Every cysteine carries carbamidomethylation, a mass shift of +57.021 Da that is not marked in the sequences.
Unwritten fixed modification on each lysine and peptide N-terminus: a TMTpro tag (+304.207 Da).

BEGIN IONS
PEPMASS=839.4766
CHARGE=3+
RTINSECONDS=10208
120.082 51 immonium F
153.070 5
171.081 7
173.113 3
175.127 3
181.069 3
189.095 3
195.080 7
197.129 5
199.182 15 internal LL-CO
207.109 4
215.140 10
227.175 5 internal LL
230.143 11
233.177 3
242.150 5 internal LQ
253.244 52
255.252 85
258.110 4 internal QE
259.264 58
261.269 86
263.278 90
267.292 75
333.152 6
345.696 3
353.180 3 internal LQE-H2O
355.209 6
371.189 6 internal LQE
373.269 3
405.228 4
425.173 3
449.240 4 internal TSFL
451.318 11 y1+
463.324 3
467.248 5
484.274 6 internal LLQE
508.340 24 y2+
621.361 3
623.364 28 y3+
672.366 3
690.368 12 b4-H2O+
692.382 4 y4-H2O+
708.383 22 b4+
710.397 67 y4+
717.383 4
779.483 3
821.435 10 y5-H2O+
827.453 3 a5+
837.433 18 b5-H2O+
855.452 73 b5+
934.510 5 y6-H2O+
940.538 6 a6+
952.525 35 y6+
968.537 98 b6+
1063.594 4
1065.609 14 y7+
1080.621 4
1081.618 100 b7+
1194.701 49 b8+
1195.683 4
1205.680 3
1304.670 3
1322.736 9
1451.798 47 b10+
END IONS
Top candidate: QSTSFLLLQEILESDGK
ID confidence: firm
Molecular formula: C100[13C]14H188N22[15N]4O36 | Precursor error: +1.9 ppm | Intensity explained: 55% | Bond coverage: 11 of 16 | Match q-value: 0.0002

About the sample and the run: The sample originates from Cricetulus griseus. Experimental condition: run type: fraction series; strain: CHO-K1 GS; material: cells; extract: tryptic peptides, high pH reversed-phase fraction; fraction: fraction 3. The digestion used trypsin. The mass spectrometer was timsTOF Pro.